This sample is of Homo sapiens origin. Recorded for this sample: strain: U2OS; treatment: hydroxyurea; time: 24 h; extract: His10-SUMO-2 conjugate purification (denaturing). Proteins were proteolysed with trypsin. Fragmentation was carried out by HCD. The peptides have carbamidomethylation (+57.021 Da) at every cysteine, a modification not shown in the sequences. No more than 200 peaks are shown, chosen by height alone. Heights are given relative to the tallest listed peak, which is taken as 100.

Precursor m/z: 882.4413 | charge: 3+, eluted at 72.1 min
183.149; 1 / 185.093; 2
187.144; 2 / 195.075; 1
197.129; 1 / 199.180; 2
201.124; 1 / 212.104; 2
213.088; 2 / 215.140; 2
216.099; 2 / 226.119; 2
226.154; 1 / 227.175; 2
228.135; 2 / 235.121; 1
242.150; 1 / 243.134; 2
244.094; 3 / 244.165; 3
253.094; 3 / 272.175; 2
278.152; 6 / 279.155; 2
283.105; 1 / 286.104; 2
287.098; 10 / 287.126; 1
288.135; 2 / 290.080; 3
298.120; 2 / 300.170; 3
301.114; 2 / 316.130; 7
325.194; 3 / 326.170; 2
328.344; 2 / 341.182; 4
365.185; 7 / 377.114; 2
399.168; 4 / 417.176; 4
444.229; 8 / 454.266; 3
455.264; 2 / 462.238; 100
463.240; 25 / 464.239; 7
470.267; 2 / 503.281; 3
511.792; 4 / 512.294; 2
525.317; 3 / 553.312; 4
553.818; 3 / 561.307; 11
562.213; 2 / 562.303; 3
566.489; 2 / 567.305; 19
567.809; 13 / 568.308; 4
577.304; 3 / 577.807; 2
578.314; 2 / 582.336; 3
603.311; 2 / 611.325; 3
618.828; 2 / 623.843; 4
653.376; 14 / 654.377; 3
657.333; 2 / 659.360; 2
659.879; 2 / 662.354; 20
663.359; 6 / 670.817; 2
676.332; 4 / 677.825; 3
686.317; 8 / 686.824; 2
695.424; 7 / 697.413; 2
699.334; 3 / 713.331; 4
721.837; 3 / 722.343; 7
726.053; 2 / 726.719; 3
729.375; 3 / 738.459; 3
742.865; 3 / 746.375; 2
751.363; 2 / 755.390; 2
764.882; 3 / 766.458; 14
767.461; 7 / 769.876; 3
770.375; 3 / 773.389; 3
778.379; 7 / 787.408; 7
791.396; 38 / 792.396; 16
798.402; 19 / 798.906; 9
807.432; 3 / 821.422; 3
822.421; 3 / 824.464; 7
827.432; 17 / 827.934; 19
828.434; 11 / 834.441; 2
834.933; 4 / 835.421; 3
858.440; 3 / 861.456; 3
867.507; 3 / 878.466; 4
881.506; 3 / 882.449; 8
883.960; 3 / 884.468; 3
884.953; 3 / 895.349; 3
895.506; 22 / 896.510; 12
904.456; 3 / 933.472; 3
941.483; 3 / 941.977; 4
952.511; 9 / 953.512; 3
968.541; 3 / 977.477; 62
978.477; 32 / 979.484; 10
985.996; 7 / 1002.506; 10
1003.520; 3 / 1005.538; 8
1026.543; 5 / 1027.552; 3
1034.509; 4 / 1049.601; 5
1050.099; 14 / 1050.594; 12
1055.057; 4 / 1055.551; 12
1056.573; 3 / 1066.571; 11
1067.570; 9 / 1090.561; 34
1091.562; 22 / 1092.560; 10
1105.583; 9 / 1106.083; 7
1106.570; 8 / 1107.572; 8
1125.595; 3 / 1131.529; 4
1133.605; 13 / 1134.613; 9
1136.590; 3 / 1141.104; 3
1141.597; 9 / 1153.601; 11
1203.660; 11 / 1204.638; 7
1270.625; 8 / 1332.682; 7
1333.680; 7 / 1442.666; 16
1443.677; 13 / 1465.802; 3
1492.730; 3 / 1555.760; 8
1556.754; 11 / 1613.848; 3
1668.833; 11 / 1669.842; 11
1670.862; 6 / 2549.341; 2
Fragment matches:
| m/z | ion |
|---|---|
| 278.152 | y_2 |
| 365.185 | y_3 |
| 462.238 | y_4 |
| 561.307 | y_5 |
| 662.354 | y_6 |
| 791.396 | y_7 |
| 977.477 | y_8 |
| 1090.561 | y_9 |
| 1203.660 | y_10 |
| 1332.682 | y_11 |
| 1492.730 | y_12 |
| 325.194 | b_3 |
| 525.317 | b_5 |
| 653.376 | b_6 |
| 766.458 | b_7 |
| 895.506 | b_8 |
| 952.511 | b_9 |
| 1066.571 | b_10 |
| 1153.601 | b_11 |
| 577.304 | b_11^2 |
| 1442.666 | b_13 |
| 721.837 | b_13^2 |
| 1555.760 | b_14 |
| 778.379 | b_14^2 |
| 1668.833 | b_15 |
| 834.933 | b_15^2 |
| 444.229 | y_4-H2O |
| 773.389 | y_7-H2O |
| 878.466 | b_8-NH3 |
| 1136.590 | b_11-NH3 |
| 713.331 | b_13-NH3^2 |
| 769.876 | b_14-NH3^2 |
| 1034.509 | b_18-NH3^2 |
| 738.459 | a_7 |
| 867.507 | a_8 |
| 1125.595 | a_11 |
| 185.093 | PS internal |
| 197.129 | VP internal |
| 199.180 | IL-CO internal |
| 201.124 | VT internal |
| 215.140 | LE-CO internal |
| 227.175 | IL internal |
| 242.150 | QL internal |
| 243.134 | LE internal |
| 272.175 | LW-CO internal |
| 283.105 | EGN-H2O internal |
| 288.135 | WE-CO internal |
| 290.080 | CE internal |
| 298.120 | WE-H2O internal |
| 300.170 | LW internal |
| 301.114 | EGN internal |
| 316.130 | WE internal |
| 377.114 | SCE internal |
| 399.168 | WET-H2O internal |
| 417.176 | WET internal |
| 582.336 | PRVTQ internal |
| 695.424 | PRVTQL internal |
| 279.155 | y_2+i |
| 463.240 | y_4+i |
| 577.807 | b_11^2+i |
| 654.377 | b_6+i |
| 663.359 | y_6+i |
| 767.461 | b_7+i |
| 770.375 | b_14-NH3^2+i |
| 792.396 | y_7+i |
| 896.510 | b_8+i |
| 953.512 | b_9+i |
| 978.477 | y_8+i |
| 979.484 | y_8+2i |
| 1067.570 | b_10+i |
| 1091.562 | y_9+i |
| 1092.560 | y_9+2i |
| 1333.680 | y_11+i |
| 1443.677 | b_13+i |
| 1556.754 | b_14+i |
| 1669.842 | b_15+i |
Plausible peptides:
1) APRVTQLEGNSCEILWETVPSMK	99%
Mods: only the fixed ones
Molecular formula: C114H185N31O37S2
Monoisotopic mass: 2644.2989 Da
Precursor error: +1.2 ppm
Matched intensity: 58%
Bonds covered: 18 of 22
Source protein: Fibronectin type III domain-containing protein 3B (FNDC3B, Q53EP0)
Protein's organism: Homo sapiens
Order not shown by the fragments: A1-R3, V4-T5, M22-K23